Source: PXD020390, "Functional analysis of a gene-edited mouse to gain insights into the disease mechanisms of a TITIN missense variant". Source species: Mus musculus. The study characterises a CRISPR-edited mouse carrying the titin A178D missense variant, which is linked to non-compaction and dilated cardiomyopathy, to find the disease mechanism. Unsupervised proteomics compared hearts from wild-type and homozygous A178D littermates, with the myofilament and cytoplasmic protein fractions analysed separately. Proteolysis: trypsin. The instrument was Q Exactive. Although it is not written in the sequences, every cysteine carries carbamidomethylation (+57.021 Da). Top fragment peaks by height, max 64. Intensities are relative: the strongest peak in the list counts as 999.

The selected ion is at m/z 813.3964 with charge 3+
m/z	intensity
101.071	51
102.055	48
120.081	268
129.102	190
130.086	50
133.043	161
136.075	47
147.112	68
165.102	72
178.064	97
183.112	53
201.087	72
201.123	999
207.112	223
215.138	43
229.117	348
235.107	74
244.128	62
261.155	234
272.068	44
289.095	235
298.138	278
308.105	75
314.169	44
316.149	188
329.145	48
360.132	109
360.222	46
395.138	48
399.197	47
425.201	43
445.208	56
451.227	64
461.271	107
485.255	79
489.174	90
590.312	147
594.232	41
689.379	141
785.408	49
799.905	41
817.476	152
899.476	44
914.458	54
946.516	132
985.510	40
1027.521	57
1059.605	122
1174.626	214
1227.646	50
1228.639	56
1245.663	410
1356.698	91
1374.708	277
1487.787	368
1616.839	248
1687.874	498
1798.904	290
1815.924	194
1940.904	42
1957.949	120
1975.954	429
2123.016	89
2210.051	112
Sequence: DLSFCQAELEADLEKVETVNK, confident, 99%
Modified residues: only the fixed ones
Molecular formula: C104H168N26O39S
Monoisotopic mass: 2437.1683 Da
Precursor mass error: -0.4 ppm
Neutral mass: 2437.167 Da
Fragment matches: 201.123 (a2); 1687.874 (y15); 1975.954 (y17); 1245.663 (y11); 1487.787 (y13); 229.117 (b2); 1798.904 (y16-17); 298.138 (b3-18); 1374.708 (y12); 120.081 (imm F); 1616.839 (y14); 289.095 (int(CQ)); 261.155 (y2); 207.112 (int(SF-28)); 1174.626 (y10); 1815.924 (y16); 129.102 (y1-18); 316.149 (b3); 133.043 (imm C(cam)); 817.476 (y7); 590.312 (y5); 689.379 (y6); 946.516 (y8); 1059.605 (y9); 1957.949 (y17-18); 2210.051 (y19); 360.132 (int(CQA)); 461.271 (y4); 1356.698 (y12-18); 489.174 (int(CQAE)); 2123.016 (y18); 308.105 (int(FC)); 235.107 (int(SF)); 201.087 (int(AE)); 147.112 (y1); 244.128 (y2-17); 445.208 (b4-18); 1228.639 (y11-17); 101.071 (imm Q); 130.086 (y1-17); 1227.646 (y11-18); 102.055 (imm E); 329.145 (int(QAE)); 395.138 (int(SFC)); 360.222 (y3); 314.169 (int(AEL))